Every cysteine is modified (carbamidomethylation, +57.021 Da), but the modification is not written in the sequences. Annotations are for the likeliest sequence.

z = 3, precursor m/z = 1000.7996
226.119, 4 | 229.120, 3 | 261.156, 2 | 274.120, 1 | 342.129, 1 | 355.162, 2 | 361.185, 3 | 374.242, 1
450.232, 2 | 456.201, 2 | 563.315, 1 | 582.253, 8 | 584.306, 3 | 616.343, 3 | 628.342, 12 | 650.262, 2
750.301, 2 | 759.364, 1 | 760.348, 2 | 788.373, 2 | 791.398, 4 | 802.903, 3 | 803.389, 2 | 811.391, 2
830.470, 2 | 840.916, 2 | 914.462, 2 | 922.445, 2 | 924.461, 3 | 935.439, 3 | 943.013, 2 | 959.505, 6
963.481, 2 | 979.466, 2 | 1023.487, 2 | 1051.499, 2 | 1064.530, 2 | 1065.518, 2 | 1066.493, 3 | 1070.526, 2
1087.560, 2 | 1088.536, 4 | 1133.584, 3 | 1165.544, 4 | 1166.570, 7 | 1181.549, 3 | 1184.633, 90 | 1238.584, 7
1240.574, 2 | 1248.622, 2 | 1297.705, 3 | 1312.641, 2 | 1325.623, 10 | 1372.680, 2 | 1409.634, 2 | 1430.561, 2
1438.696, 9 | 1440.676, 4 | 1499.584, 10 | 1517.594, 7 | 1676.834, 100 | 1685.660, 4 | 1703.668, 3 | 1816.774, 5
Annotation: {"y2": 261.156, "y3": 374.242, "y5": 616.343, "y7": 830.470, "y8": 959.505, "y9": 1087.560, "y10": 1184.633, "y11": 1297.705, "b2": 229.120, "b12^2+": 650.262, "b13": 1430.561, "b14": 1517.594, "b15": 1703.668, "b16": 1816.774, "y10-NH3^2+": 584.306, "b14-H2O": 1499.584, "b14-H2O^2+": 750.301, "b15-H2O": 1685.660, "int PQE": 355.162}
Proposed peptide: VEMGTSNHNDVDMSWIPQETLNQINK [high, 90%]
Modifications: none; Formula: C126H198N36O45S2; Theoretical neutral mass: 2999.3753 Da; Matched intensity: 39%; Bond coverage: 12 of 25; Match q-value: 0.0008; Protein: Translocon-associated protein subunit alpha (ssr1, Q8AWW3); Measured neutral mass: 2999.377 Da

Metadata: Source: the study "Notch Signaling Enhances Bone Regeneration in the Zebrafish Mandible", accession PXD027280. This sample is of Danio rerio origin. Conditions of this sample: material: regenerating mandible tissue. The digest was prepared with trypsin. Instrument for these spectra: Q Exactive HF. Note that fragments of known charge are reported as if singly charged.